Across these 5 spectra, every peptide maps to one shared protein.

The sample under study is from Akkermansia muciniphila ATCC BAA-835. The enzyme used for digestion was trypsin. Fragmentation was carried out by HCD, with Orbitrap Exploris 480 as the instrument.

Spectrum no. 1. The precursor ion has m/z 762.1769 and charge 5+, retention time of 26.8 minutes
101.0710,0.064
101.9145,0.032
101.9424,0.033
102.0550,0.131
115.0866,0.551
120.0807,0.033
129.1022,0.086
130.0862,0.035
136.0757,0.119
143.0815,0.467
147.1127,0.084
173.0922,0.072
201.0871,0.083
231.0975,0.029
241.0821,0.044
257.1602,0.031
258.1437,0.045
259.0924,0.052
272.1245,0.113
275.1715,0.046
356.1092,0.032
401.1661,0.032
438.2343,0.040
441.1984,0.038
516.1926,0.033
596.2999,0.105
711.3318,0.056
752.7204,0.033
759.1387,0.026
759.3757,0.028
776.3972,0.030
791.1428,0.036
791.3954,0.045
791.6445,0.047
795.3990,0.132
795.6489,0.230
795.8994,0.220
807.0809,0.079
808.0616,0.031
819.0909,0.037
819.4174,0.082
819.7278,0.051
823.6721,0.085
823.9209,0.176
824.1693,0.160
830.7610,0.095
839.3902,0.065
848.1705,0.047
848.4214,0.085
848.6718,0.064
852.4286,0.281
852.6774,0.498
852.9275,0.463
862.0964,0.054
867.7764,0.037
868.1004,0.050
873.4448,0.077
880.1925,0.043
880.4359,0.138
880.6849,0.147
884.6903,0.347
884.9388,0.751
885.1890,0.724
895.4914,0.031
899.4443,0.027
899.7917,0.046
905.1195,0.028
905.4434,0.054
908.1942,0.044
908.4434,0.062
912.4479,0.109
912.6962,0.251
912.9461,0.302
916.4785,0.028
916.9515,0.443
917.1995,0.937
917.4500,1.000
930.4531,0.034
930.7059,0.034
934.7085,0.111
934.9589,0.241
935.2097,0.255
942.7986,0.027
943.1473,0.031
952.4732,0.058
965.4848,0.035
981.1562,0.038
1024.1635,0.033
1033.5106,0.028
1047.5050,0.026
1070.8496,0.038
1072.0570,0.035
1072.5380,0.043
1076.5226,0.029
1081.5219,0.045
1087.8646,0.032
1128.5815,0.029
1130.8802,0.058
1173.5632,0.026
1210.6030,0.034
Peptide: AAEEDIERFQQAYLQQKRQQHQEIQDSAYQK 99%
Ion assignments: Imm-Q (101.07); Imm-E (102.06); a2 (115.09); Imm-F (120.08); y1-H2O (129.10); y1-NH3 (130.09); Imm-Y (136.08); b2 (143.08); y1 (147.11); y2-H2O (257.16); y2-NH3 (258.14); b3 (272.12); y2 (275.17); b4 (401.17); y3 (438.23); b5 (516.19); y5 (596.30); y6 (711.33); y18(3+) (752.72); y19(3+) (807.08); y20(3+) (830.76); y7 (839.39); y21(3+) (873.44); y8 (952.47); y9 (1081.52); y18(2+) (1128.58)

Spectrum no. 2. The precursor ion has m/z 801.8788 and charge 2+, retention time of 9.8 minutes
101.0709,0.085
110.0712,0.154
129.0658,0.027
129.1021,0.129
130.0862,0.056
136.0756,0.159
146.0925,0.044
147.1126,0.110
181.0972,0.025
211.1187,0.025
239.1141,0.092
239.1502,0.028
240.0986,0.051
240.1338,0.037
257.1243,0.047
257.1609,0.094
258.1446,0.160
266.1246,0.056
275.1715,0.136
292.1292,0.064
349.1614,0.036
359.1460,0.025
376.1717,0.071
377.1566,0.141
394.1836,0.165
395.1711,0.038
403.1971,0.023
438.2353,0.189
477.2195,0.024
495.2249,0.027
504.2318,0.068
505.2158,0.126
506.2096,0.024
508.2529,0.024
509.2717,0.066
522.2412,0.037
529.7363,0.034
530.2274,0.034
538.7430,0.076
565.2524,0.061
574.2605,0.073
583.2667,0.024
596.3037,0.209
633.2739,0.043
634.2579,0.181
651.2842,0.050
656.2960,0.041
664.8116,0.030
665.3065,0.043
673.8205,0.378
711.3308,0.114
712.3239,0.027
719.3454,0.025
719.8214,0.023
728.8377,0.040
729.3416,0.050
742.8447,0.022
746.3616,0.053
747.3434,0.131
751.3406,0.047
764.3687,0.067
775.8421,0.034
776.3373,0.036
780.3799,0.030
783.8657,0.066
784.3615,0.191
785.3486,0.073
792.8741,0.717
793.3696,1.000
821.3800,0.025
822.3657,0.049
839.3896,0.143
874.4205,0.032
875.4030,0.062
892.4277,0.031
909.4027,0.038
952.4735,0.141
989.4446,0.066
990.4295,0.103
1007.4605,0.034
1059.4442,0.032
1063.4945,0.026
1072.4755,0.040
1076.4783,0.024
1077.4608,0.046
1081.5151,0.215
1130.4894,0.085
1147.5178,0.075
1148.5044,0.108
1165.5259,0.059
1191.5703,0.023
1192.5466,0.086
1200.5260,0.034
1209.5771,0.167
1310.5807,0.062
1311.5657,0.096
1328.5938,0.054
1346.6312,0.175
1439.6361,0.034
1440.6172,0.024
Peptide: QQHQEIQDSAYQK 99%
Ion assignments: a1 (101.07); Imm-H (110.07); y1-H2O (129.10); y1-NH3 (130.09); Imm-Y (136.08); y1 (147.11); b2-H2O (239.11); b2-NH3 (240.10); b2 (257.12); y2-H2O (257.16); y2-NH3 (258.14); int QH (266.12); y2 (275.17); int YQ (292.13); b3-H2O (376.17); b3-NH3 (377.16); b3 (394.18); y3 (438.24); b8-H2O(2+) (495.22); b8(2+) (504.23); b4-NH3 (505.22); int HQEI (508.25); y4 (509.27); b4 (522.24); b9-H2O(2+) (538.74); b10-H2O(2+) (574.26); b10(2+) (583.27); y5 (596.30); b5-H2O (633.27); b5-NH3 (634.26); b5 (651.28); y11-H2O(2+) (664.81); y11-NH3(2+) (665.31); y11(2+) (673.82); y6 (711.33); b12-H2O(2+) (719.82); y12-NH3(2+) (729.34); b6-H2O (746.36); b6-NH3 (747.34); b6 (764.37); prec-H2O(2+) (792.87); prec-NH3(2+) (793.37); y7-H2O (821.38); y7-NH3 (822.37); y7 (839.39); b7-H2O (874.42); b7-NH3 (875.40); b7 (892.43); y8 (952.47); b8-H2O (989.44); b8-NH3 (990.43); b8 (1007.46); b9-H2O (1076.48); b9-NH3 (1077.46); y9 (1081.52); b10-H2O (1147.52); b10-NH3 (1148.50); b10 (1165.53); y10-H2O (1191.57); y10-NH3 (1192.55); y10 (1209.58); b11-H2O (1310.58); b11-NH3 (1311.57); b11 (1328.59); y11 (1346.63)

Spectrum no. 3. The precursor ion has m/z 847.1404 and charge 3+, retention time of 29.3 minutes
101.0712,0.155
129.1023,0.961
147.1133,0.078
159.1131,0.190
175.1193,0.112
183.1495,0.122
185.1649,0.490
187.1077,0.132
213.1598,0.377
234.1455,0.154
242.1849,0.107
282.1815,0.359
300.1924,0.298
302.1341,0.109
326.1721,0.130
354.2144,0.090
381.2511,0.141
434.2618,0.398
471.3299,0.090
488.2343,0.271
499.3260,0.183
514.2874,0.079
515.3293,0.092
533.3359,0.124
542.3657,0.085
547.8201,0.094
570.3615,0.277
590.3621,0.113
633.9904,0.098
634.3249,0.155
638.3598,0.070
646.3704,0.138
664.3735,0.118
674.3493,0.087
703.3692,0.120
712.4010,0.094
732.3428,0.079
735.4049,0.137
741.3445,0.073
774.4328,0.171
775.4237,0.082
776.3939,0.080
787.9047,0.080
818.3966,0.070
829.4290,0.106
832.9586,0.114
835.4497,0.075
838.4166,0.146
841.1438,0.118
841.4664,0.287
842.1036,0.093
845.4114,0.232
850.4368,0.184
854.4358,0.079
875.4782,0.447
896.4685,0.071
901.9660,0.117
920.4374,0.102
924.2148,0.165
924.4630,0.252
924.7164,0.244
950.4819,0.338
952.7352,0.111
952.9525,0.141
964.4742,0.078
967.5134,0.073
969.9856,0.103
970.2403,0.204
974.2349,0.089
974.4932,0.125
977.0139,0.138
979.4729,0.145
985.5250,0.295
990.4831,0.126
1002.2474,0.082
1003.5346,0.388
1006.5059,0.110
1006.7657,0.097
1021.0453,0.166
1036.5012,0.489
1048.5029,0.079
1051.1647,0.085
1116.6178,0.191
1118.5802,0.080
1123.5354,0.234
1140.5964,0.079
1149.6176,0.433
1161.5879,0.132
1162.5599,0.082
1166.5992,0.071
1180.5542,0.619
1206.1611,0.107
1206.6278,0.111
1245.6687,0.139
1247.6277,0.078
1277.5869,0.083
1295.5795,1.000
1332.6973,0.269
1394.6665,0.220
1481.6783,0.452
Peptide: KLSGIAPQKGNISELQTQMNLIR 99%
Ion assignments: Imm-Q (101.07); y1 (175.12); b2 (242.18); int IAP (282.18); int PQK (354.21); a5 (471.33); b5 (499.33); y4 (515.33); a6 (542.37); b11(2+) (547.82); b6 (570.36); int PQKGNI (638.36); y5 (646.37); b14(2+) (712.40); y6 (774.43); prec-H2O(3+) (841.14); prec-NH3(3+) (841.47); y7 (875.48); y17-NH3(2+) (977.01); y17(2+) (985.53); y8 (1003.53); y18(2+) (1021.05); y9 (1116.62); y21-H2O(2+) (1140.60); y21(2+) (1149.62); y22(2+) (1206.16); y10 (1245.67); y11 (1332.70)

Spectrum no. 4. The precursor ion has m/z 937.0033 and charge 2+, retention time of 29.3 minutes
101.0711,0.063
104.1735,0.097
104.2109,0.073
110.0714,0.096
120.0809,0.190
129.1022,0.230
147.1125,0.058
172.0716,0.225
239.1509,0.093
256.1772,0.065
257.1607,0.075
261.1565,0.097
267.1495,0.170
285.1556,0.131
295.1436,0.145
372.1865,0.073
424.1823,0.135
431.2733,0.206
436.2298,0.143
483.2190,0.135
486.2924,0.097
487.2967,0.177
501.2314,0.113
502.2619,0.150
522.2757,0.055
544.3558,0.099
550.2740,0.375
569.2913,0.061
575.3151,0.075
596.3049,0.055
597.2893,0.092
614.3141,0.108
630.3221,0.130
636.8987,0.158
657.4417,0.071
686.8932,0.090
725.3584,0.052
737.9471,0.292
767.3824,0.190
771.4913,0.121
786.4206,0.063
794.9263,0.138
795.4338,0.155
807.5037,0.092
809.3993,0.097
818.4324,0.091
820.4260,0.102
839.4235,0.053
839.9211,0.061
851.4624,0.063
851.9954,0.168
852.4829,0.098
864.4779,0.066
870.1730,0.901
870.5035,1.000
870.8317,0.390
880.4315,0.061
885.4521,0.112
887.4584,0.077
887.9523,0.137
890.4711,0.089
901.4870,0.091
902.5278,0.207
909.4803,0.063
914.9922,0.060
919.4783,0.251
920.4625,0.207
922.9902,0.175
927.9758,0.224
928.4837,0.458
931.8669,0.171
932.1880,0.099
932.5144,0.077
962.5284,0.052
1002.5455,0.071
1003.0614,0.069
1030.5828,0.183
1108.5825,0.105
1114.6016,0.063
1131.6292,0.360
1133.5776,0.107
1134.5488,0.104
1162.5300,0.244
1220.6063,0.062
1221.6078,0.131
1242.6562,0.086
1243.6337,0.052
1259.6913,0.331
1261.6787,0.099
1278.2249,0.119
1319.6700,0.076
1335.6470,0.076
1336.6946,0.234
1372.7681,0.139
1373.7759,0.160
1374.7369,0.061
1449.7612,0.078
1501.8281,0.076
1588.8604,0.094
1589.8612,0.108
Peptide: GNISELQTQMNLIRQK 99%
Ion assignments: Imm-Q (101.07); y1-H2O (129.10); y1 (147.11); b2 (172.07); a3 (257.16); b3-H2O (267.15); b3 (285.16); b4 (372.19); y3 (431.27); b5-H2O (483.22); b5 (501.23); y4 (544.36); b6-H2O (596.30); b6-NH3 (597.29); b6 (614.31); y5 (657.44); y11(2+) (686.89); y6 (771.49); y13-NH3(2+) (786.42); y13(2+) (794.93); y13(2+) 13C (795.43); y14(2+) (851.46); y7 (902.53); prec-NH3(2+) (928.48); y8 (1030.58); y9-NH3 (1114.60); y9 (1131.63); y10-NH3 (1242.66); y10 (1259.69); y11 (1372.77); y11 13C (1373.78); y12 (1501.83); y13 (1588.86); y13 13C (1589.86)

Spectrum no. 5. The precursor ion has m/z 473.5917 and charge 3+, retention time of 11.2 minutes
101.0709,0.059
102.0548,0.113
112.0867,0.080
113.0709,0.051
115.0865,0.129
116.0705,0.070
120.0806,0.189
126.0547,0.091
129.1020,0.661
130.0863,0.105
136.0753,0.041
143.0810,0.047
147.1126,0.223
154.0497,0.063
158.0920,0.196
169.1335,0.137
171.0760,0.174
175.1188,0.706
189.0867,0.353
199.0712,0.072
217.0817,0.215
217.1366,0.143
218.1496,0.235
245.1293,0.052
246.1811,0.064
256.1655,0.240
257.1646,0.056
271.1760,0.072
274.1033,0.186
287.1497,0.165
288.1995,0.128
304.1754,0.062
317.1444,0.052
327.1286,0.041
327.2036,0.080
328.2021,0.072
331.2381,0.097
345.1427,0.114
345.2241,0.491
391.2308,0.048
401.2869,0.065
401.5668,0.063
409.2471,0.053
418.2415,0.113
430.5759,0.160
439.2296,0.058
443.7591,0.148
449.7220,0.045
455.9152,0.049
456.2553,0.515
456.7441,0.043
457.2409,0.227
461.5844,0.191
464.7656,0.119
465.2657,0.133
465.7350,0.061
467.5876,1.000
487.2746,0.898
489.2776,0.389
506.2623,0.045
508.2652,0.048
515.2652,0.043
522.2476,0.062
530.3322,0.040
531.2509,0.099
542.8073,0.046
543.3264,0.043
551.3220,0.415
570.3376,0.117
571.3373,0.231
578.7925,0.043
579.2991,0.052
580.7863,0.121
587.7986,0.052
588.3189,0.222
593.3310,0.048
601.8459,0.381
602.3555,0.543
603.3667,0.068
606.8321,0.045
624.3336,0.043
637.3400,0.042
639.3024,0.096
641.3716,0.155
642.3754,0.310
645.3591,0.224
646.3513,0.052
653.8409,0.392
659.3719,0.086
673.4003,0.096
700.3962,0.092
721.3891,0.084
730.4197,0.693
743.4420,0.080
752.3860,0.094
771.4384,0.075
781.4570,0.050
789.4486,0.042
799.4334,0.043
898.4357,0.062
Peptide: ESTKSAREELLR 99%
Ion assignments: a1 (102.05); Imm-R-NH3 (112.09); y1-NH3 (158.09); y1 (175.12); a2 (189.09); b2-H2O (199.07); b2 (217.08); y2-NH3 (271.18); y2 (288.20); y3 (401.29); y10(3+) (401.57); y11(3+) (430.58); y7(2+) (443.76); prec-H2O(3+) (467.59); y8(2+) (487.27); y4 (530.33); y9-NH3(2+) (542.81); y9(2+) (551.32); y10-NH3(2+) (593.33); y10(2+) (601.85); y11(2+) (645.36); y5 (659.37)

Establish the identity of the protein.
Chromosome partition protein Smc (Amuc_0706, B2UQ08).

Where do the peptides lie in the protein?
AAEEDIERFQQAYLQQKRQQHQEIQDSAYQK (65-95), QQHQEIQDSAYQK (83-95), ESTKSAREELLR (123-134), KLSGIAPQKGNISELQTQMNLIR (176-198), GNISELQTQMNLIRQK (185-200).

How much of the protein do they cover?
They cover 19% of the protein, 68 of its 349 residues.